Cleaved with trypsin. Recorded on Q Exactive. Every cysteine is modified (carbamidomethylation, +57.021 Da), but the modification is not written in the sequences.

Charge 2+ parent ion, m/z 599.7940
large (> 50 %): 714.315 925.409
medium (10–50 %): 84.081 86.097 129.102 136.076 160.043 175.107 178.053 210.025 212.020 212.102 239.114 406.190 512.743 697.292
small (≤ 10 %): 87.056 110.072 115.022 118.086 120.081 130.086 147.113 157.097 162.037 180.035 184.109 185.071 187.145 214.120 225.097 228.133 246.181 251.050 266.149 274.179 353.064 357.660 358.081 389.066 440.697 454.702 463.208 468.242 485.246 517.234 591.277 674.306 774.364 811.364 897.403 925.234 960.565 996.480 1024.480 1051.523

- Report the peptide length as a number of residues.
  The peptide is 12 residues long.

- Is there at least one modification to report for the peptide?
  No modification to report.

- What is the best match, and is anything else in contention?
  RVGGDNDPNVGV - secure

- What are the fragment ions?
  87.056 = imm N, 118.086 = y1, 157.097 = y2-H2O, 175.107 = y2, 184.109 = int(PN-CO), 212.102 = int(PN), 214.120 = int(NV), 274.179 = y3, 357.660 = b7^2+, 406.190 = b8^2+, 454.702 = b9-NH3^2+, 463.208 = b9^2+, 468.242 = y5-NH3, 485.246 = b5, 512.743 = b10^2+, 591.277 = precursor-NH3^2+, 697.292 = b7-NH3, 714.315 = b7, 811.364 = b8, 925.409 = b9, 996.480 = a10, 1024.480 = b10

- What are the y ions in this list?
  y1, y2 and y3.

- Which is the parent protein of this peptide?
  Ammonium transporter 1 member 4 (AMT1-4, Q9SVT8), residues 493 to 504 (not unique: other genes encoding it, 2).

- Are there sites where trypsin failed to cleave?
  1 in total, after R1.

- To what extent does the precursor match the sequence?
  Taking 599.7942 as the calculated m/z, the error equals -0.3 ppm.